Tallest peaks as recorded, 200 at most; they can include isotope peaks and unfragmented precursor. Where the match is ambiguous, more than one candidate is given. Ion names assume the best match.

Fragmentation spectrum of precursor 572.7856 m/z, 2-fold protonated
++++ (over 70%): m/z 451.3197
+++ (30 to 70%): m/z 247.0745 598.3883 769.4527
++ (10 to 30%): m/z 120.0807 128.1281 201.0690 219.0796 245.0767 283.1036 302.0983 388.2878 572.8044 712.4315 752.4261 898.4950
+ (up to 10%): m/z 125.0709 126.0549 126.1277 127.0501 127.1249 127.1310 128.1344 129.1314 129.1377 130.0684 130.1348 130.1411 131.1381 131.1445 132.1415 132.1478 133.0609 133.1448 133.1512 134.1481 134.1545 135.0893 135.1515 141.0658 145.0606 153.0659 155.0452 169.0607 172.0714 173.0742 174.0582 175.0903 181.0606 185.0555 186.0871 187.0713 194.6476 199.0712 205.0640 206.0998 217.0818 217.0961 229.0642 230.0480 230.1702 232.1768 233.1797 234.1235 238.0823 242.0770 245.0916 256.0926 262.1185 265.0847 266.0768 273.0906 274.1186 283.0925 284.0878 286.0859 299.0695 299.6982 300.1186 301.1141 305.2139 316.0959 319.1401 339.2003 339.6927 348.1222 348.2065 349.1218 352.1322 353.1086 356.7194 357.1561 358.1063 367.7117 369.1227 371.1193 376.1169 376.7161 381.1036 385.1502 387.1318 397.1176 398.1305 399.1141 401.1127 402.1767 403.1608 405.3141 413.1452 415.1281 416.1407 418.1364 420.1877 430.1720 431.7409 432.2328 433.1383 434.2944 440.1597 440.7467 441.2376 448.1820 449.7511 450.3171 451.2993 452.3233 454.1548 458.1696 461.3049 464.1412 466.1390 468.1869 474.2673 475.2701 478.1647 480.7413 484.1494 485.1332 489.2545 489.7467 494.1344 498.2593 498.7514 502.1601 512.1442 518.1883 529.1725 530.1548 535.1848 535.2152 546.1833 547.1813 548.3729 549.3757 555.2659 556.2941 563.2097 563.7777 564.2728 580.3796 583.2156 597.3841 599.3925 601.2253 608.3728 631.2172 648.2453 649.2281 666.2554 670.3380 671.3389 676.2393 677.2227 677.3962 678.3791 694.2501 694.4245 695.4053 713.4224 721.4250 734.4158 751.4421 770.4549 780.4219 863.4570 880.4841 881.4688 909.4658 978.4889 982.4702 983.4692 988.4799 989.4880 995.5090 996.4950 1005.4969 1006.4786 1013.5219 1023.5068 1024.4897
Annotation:
y_1	451.3197
y_2	598.3883
y_3	712.4315
y_4	769.4527
y_5	898.4950
y_5²⁺	449.7511
y_6	1013.5219
b_2	247.0745
b_3	376.1169
b_4	433.1383
b_5	547.1813
b_6	694.2501
y_1-NH3	434.2944
y_2-H2O	580.3796
y_3-H2O	694.4245
y_3-NH3	695.4053
y_4-H2O	751.4421
y_4-NH3	752.4261
y_4-NH3²⁺	376.7161
y_5-H2O	880.4841
y_5-NH3	881.4688
y_5-H2O²⁺	440.7467
y_5-NH3²⁺	441.2376
y_6-H2O	995.5090
y_6-NH3	996.4950
y_6-H2O²⁺	498.2593
y_6-NH3²⁺	498.7514
b_2-H2O	229.0642
b_3-H2O	358.1063
b_4-H2O	415.1281
b_5-H2O	529.1725
b_5-NH3	530.1548
b_6-H2O	676.2393
b_6-NH3	677.2227
a_2	219.0796
a_3	348.1222
a_6	666.2554
p-H2O²⁺	563.7777
internal-EG-H2O	169.0607
internal-GN	172.0714
internal-EG	187.0713
internal-DE-CO	217.0818
internal-NF-CO	234.1235
internal-DE	245.0767
internal-NF	262.1185
internal-EGN-H2O	283.1036
internal-DEG-H2O	284.0878
internal-EGN	301.1141
internal-DEG	302.0983
internal-GNF	319.1401
internal-DEGN	416.1407
internal-EGNF	448.1820
immonium F	120.0807
tag ion	305.2139
reporter	126.1277
reporter	127.1249
reporter	127.1310
reporter	128.1281
reporter	128.1344
reporter	129.1314
reporter	129.1377
reporter	130.1348
reporter	130.1411
reporter	131.1381
reporter	131.1445
reporter	132.1415
reporter	132.1478
reporter	133.1448
reporter	133.1512
reporter	134.1481
reporter	134.1545
reporter	135.1515
y_1 iso1	452.3233
y_2 iso1	599.3925
y_4 iso1	770.4549
Peptide call: MDEGNFK(+304.21)
Estimated confidence: high, 99%
Modified residues: a TMTpro tag on K7 | Precursor mass error: +1.0 ppm | From protein: Neural cell adhesion molecule 1 (Ncam1, P13595) | Observed mass: 1143.557 Da

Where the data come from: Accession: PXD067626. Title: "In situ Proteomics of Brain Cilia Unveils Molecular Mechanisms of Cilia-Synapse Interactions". Derived from Mus musculus. Recorded for this sample: extract: streptavidin-enriched biotinylated proteins; fraction: fraction 2. Protease used: trypsin. Fragmentation mode: HCD.